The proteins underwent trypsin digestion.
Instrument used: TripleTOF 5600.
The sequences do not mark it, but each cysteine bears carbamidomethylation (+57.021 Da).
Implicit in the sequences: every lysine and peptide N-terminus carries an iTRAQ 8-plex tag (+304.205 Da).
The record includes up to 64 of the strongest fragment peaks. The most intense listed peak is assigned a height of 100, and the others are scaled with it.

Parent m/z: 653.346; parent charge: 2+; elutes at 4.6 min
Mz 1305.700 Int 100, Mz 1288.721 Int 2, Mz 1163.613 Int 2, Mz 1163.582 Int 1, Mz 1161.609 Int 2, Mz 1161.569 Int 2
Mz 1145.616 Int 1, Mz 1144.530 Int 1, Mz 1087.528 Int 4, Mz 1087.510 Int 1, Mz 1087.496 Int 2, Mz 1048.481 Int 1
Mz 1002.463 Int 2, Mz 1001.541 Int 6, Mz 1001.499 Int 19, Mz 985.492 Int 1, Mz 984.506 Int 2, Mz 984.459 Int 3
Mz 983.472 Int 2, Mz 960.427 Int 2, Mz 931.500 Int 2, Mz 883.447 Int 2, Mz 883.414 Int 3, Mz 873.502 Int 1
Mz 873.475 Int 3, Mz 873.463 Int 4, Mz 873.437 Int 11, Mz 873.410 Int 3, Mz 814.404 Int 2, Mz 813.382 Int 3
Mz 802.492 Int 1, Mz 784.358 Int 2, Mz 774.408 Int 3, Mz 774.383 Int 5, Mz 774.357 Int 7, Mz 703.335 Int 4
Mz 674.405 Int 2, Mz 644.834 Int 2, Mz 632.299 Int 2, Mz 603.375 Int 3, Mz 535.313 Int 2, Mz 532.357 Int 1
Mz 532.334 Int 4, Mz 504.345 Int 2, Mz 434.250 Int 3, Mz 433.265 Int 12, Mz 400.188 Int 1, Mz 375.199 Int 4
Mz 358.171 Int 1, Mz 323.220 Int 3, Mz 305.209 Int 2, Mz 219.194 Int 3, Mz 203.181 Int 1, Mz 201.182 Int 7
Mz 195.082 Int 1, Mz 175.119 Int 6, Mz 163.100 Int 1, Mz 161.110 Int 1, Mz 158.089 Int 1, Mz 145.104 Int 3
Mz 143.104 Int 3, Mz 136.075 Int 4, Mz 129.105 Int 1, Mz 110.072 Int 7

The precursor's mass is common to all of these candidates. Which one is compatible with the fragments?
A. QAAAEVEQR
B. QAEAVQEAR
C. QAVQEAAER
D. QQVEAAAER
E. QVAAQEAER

Which one? E, QVAAQEAER. The matched b and y ions number 3 for A, 5 for B, 7 for C, 5 for D and 11 for E.

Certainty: 99%
Interpreted peaks:
* 158.089 = y1-NH3
* 175.119 = y1
* 305.209 = tag ion
* 358.171 = y3-NH3
* 375.199 = y3
* 433.265 = b1
* 504.345 = a2
* 532.334 = b2
* 603.375 = b3
* 632.299 = y5
* 644.834 = precursor-NH3^2
* 674.405 = b4
* 703.335 = y6
* 774.383 = y7
* 873.437 = y8
* 931.500 = b6
* 1305.700 = precursor